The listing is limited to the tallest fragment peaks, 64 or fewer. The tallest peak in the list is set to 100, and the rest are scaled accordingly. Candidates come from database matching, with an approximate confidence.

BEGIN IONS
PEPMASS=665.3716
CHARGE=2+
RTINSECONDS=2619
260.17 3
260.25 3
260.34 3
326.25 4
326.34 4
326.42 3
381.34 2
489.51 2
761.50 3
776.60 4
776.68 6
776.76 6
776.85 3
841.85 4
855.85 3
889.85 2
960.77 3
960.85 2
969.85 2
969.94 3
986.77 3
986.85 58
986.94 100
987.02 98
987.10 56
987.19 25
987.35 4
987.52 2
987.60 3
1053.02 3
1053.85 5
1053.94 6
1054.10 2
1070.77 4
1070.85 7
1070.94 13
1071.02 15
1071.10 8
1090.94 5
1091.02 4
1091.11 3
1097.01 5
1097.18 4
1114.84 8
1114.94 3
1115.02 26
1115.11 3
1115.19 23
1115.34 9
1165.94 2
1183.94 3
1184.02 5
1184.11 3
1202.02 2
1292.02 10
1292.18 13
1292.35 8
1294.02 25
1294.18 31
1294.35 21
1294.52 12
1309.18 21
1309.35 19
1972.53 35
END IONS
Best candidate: NTKPITSVNDLK
ID confidence: 90%
Formula: C57H100N16O20
Monoisotopic mass: 1328.7300 Da
Intensity explained: 24%
Bonds covered: 7 of 11
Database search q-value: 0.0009
Stretches of unproven order: N1-T2, T6-V8, N9-D10
Fragment matches: 260.34 [y2], 326.34 [b3-H2O], 489.51 [y4], 776.68 [y7], 841.85 [b8], 889.85 [y8], 969.94 [y9-NH3], 986.94 [y9], 1053.02 [b10-H2O], 1053.94 [b10-NH3], 1071.02 [b10], 1097.01 [y10-H2O], 1115.02 [y10], 1165.94 [b11-H2O], 1184.02 [b11]

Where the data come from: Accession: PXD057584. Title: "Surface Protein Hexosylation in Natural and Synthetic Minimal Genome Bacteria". The study covers Mycoplasmoides genitalium G37 and Mycoplasma mycoides subsp. capri str. GM12. The sample: strain: JCVI-Syn3A; material: membrane-enriched cell fraction; genotype: synthetic minimal genome; medium: SP4 medium with 3 mg/mL maltose; time: stationary phase; extract: trypsin/Lys-C digest, C18 cleanup. The digestion used trypsin. MS instrument: LTQ Orbitrap Velos Pro. The fragment scans are low resolution (about ±0.5 m/z).